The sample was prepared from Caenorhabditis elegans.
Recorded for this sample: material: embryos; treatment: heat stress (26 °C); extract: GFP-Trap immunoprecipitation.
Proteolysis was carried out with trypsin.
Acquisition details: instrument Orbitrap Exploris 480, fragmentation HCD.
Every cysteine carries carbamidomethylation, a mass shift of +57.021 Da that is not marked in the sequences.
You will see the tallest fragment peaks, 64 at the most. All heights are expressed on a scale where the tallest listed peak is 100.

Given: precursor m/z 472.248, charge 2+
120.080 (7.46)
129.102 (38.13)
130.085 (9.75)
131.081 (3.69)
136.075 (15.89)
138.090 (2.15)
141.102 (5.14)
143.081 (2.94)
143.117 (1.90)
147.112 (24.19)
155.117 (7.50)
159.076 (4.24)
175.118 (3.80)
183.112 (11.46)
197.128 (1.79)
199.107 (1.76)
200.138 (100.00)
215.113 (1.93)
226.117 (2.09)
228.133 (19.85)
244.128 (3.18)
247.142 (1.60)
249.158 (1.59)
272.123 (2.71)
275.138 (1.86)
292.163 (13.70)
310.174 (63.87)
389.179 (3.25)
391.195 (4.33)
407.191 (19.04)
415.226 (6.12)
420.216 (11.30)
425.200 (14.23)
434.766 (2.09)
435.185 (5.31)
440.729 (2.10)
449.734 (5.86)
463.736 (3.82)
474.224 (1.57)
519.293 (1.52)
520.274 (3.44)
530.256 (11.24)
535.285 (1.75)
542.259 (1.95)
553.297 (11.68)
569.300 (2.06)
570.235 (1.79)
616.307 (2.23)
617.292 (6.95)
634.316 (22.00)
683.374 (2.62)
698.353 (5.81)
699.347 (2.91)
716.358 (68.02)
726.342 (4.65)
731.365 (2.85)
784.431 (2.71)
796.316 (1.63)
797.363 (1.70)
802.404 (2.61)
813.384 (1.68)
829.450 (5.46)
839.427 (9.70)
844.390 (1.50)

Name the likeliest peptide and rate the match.
NIYKDYK [99%]

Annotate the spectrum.
147.112	y1
310.174	y2
425.200	y3
553.297	y4
716.358	y5
829.450	y6
415.226	y6^2
228.133	b2
391.195	b3
519.293	b4
634.316	b5
129.102	y1-H2O
130.085	y1-NH3
292.163	y2-H2O
407.191	y3-H2O
535.285	y4-H2O
698.353	y5-H2O
616.307	b5-H2O
617.292	b5-NH3
200.138	a2
463.736	parent-NH3^2
244.128	internal KD
520.274	internal IYKD
136.075	imm Y

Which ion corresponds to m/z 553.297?
The annotation at m/z 553.297 is y4, which stands for the last 4 residues (KDYK), charge 1+.

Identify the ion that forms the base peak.
The peak at m/z 200.138 is assigned to a2, which represents the first 2 residues (NI), charge 1+, minus CO.

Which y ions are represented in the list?
y1, y2, y3, y4, y5 and y6.

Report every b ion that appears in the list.
b2, b3, b4 and b5.